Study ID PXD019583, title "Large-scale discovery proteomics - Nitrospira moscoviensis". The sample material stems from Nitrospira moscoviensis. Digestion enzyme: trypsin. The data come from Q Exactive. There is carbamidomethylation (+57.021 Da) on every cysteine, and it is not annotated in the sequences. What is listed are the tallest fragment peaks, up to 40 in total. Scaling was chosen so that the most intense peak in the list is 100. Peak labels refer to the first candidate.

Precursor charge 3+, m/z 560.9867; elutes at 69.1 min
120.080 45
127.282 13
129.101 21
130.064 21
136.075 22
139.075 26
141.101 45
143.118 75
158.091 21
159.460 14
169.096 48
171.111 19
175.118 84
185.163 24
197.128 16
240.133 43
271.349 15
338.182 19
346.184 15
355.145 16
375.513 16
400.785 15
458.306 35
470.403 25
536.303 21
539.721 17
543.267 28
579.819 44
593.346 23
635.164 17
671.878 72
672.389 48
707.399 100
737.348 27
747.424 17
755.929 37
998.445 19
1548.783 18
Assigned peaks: 175.118 [y1]; 593.346 [y4]; 536.303 [y8++]; 579.819 [y9++]; 671.878 [y11++]; 707.399 [y12++]; 755.929 [y13++]; 171.111 [b2]; 158.091 [y1-NH3]; 143.118 [a2]; 141.101 [int. PA-CO]; 169.096 [int. PA]; 197.128 [int. VP]; 240.133 [int. PAA]; 338.182 [int. ISH]; 136.075 [imm Y]
Call: AVPAAISHLIDVYRR 0.99
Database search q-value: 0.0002; Protein's organism: Nitrospira moscoviensis; Residues the ladder does not order: A1-V2, A5-I6, H8-D11, V12-R14